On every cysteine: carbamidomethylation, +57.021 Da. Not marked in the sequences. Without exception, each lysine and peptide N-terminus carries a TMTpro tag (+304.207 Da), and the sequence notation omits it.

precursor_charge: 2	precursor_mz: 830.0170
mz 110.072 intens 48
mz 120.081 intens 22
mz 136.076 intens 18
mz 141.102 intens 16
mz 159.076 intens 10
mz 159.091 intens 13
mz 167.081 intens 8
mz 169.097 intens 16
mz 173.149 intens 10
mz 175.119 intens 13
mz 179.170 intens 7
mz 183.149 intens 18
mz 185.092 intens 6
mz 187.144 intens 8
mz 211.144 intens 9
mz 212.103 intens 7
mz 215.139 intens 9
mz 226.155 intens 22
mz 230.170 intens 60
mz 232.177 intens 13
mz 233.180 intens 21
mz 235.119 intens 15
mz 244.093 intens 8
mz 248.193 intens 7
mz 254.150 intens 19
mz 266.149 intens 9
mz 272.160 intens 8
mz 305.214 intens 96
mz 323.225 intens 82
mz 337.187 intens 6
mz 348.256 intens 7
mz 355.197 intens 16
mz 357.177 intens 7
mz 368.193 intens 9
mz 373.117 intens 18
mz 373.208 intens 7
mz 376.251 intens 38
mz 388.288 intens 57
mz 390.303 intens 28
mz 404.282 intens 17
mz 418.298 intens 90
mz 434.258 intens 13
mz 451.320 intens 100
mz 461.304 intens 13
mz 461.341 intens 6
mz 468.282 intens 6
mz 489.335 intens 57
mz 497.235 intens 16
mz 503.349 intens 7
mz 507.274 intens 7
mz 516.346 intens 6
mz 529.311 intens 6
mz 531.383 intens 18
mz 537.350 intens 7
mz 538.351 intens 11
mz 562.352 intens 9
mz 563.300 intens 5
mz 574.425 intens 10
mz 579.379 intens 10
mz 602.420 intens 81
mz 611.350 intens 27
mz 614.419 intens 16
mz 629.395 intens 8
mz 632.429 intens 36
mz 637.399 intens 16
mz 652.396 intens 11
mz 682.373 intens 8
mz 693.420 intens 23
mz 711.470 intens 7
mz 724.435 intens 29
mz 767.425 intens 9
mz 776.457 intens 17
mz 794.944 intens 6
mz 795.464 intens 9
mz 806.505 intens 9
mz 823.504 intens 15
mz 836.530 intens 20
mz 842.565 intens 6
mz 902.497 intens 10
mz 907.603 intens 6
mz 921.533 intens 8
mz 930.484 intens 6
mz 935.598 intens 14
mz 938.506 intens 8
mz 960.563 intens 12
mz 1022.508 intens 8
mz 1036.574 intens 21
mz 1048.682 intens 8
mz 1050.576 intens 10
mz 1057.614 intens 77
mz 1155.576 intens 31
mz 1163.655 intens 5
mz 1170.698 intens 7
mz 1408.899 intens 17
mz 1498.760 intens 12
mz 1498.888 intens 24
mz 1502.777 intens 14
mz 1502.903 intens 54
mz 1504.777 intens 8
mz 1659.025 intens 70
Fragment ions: 451.32 y1, 611.35 y2, 724.44 y3, 823.50 y4, 960.56 y5, 1057.61 y6, 529.31 y6^2+, 1170.70 y7, 376.25 b1, 489.34 b2, 602.42 b3, 836.53 b5, 935.60 b6, 1048.68 b7, 348.26 a1, 461.34 a2, 574.43 a3, 907.60 a6, 1659.03 p, 110.07 imm H, 305.21 intact tag
ID: ALLPHVLCK
Chance of being right: 99%
Mods: only the fixed ones; Calculated mass: 1658.0199 Da; Explained intensity: 37%; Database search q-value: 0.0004; Protein match: Heterogeneous nuclear ribonucleoprotein U-like protein 2 (HNRNPUL2, A0A9F5JCL6); Protein positions: 255-263; Protein's organism: Python bivittatus; Observed mass: 1658.019 Da

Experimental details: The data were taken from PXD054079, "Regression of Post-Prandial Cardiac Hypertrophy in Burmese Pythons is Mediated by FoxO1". The material is from Python bivittatus. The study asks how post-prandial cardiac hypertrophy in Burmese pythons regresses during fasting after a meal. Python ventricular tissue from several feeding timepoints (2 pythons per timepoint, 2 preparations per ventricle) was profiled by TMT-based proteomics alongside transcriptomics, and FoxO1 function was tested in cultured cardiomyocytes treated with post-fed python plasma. Recorded for this sample: material: heart ventricle tissue; mixed: pooled feeding timepoints (TMT multiplex). Cleavage enzyme: trypsin. Acquisition was done on Q Exactive HF-X. Peaks come from MaxQuant's processed lists, in which most multiply charged fragments are given as 1+.